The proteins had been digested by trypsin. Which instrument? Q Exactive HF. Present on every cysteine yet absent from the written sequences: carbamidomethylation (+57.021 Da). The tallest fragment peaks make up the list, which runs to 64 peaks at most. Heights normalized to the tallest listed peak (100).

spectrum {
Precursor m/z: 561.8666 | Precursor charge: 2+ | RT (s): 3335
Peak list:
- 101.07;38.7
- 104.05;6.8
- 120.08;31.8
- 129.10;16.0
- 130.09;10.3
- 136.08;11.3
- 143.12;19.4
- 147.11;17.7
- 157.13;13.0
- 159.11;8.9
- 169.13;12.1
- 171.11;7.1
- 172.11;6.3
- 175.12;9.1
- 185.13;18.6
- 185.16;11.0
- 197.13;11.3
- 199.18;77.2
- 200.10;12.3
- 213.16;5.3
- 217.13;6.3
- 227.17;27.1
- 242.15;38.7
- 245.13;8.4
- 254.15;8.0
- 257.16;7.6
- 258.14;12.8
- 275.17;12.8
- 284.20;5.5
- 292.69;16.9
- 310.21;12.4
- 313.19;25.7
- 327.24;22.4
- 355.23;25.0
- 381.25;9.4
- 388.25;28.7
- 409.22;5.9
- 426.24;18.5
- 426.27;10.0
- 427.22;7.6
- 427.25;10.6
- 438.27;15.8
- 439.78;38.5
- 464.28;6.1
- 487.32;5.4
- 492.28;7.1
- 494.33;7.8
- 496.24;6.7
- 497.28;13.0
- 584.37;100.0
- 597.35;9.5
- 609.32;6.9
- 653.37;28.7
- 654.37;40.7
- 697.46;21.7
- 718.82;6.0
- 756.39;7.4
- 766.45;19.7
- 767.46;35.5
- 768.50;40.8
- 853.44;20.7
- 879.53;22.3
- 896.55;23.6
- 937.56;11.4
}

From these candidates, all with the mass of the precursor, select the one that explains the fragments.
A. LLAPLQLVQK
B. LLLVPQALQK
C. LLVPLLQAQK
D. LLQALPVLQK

D = LLQALPVLQK. Matched b and y ions: 5 for A, 5 for B, 4 for C and 12 for D.

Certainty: 0.99
Peaks accounted for:
101.07 → imm. Q
129.10 → y1-18
130.09 → y1-17
147.11 → y1
169.13 → internal PV-28
172.11 → internal QA-28
185.16 → internal VL-28
197.13 → internal PV
199.18 → a2
200.10 → internal QA
213.16 → internal VL
227.17 → b2
257.16 → y2-18
258.14 → y2-17
275.17 → y2
292.69 → y5^2+
310.21 → internal LPV
313.19 → internal LQA
327.24 → a3
355.23 → b3
381.25 → internal ALPV
388.25 → y3
426.27 → b4
438.27 → internal PVLQ
487.32 → y4
584.37 → y5
697.46 → y6
768.50 → y7
879.53 → y8-17
896.55 → y8
Probably co-isolated: ALGILGVAPPGR, charge 2, m/z 560.85; its peaks: y1 175.12, b2 185.13, b3 242.15, y4 426.24, y5 497.28, y7 653.37, y8 766.45